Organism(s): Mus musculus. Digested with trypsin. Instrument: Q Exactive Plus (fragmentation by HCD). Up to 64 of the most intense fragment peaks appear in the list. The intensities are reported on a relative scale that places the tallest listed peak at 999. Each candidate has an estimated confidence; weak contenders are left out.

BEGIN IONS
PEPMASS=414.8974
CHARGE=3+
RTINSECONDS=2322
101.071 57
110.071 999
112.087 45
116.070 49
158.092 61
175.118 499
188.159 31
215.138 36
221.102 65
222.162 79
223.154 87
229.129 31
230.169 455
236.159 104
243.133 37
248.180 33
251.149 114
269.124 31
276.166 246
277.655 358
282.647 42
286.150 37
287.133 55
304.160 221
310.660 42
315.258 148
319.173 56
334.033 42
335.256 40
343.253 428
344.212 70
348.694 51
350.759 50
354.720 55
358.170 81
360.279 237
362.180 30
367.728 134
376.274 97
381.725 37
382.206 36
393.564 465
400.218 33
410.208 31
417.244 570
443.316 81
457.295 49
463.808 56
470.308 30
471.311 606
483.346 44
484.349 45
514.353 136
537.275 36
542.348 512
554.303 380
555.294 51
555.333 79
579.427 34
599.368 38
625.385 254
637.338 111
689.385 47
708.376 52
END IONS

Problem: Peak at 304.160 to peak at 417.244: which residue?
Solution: The two peaks differ by 113.084; this matches leucine or isoleucine (L/I), residue mass 113.084.

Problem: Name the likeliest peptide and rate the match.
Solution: [+229.1629]-LQAM[+15.9949]HLER
P(correct): 99%

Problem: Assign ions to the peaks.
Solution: {"imm(Q)": 101.071, "imm(H)": 110.071, "imm(R-NH3)": 112.087, "y1-NH3": 158.092, "y1": 175.118, "int LE-CO": 215.138, "int HL-CO": 223.154, "whole tag": 230.169, "int LE": 243.133, "int HL": 251.149, "y4 2+": 277.655, "y2-H2O": 286.150, "y2-NH3": 287.133, "y2": 304.160, "a1": 315.258, "b1": 343.253, "p-CH4SO 3+": 393.564, "y3-NH3": 400.218, "y3": 417.244, "a2": 443.316, "b2": 471.311, "a3": 514.353, "y4-NH3": 537.275, "b3": 542.348, "y4": 554.303, "b4-CH4SO": 625.385, "y5-CH4SO": 637.338, "b4": 689.385, "y6-CH4SO": 708.376}

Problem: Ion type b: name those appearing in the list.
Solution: b1, b2, b3 and b4.

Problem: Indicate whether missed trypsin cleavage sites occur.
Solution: Count: 0.